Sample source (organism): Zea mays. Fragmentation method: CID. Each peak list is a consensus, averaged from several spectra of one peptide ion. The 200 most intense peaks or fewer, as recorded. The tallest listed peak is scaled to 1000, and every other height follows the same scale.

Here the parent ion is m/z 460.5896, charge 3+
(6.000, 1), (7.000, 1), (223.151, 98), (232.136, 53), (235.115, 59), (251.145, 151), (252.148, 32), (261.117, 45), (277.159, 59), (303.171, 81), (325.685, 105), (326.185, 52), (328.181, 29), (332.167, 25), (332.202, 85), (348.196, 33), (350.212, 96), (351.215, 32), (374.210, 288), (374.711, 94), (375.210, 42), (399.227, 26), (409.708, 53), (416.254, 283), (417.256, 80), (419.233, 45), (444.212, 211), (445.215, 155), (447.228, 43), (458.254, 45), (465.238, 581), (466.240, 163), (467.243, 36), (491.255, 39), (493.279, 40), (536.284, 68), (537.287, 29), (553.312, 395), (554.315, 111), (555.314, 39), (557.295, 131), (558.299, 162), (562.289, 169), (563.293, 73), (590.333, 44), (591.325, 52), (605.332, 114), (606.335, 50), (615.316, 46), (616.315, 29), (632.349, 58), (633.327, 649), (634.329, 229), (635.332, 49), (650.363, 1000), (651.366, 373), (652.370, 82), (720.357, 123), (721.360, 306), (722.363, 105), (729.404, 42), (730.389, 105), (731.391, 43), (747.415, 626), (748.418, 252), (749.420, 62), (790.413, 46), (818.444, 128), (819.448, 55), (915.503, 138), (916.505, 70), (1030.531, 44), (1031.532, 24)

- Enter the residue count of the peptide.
  The peptide has 13 residues.

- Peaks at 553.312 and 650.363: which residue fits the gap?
  The distance between the peaks is 97.051, which fits the residue mass of proline (P), 97.053.

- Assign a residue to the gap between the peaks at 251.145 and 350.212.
  Observed 99.067, residue mass 99.068, matched to valine (V).

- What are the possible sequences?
  HLVDPAPPHLAGR
ID confidence: 99%

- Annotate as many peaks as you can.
  223.151 (a2), 232.136 (y2), 235.115 (int. PH), 251.145 (b2), 252.148 (b2 isotope), 277.159 (y5++), 303.171 (y3), 325.685 (y6++), 326.185 (y6++ isotope), 328.181 (int. LVD), 332.167 (int. PPH), 332.202 (b3-H2O), 348.196 (int. PHL), 350.212 (b3), 351.215 (b3 isotope), 374.210 (y7++), 374.711 (y7++ isotope), 375.210 (y7++ 2nd isotope), 399.227 (y4-NH3), 416.254 (y4), 417.256 (y4 isotope), 419.233 (int. PHLA), 447.228 (b4-H2O), 458.254 (y9++), 465.238 (b4), 466.240 (b4 isotope), 467.243 (b4 2nd isotope), 536.284 (y5-NH3), 537.287 (y5-NH3 isotope), 553.312 (y5), 554.315 (y5 isotope), 555.314 (y5 2nd isotope), 562.289 (b5), 563.293 (b5 isotope), 605.332 (a6), 606.335 (a6 isotope), 615.316 (b6-H2O), 616.315 (b6-H2O isotope), 633.327 (b6), 634.329 (b6 isotope), 635.332 (b6 2nd isotope), 650.363 (y6), 651.366 (y6 isotope), 652.370 (y6 2nd isotope), 747.415 (y7), 748.418 (y7 isotope), 749.420 (y7 2nd isotope), 818.444 (y8), 819.448 (y8 isotope), 915.503 (y9), 916.505 (y9 isotope), 1030.531 (y10), 1031.532 (y10 isotope)

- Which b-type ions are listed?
  b2, b3, b4, b5 and b6.

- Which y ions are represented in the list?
  y2, y3, y4, y5, y6, y7, y8, y9 and y10.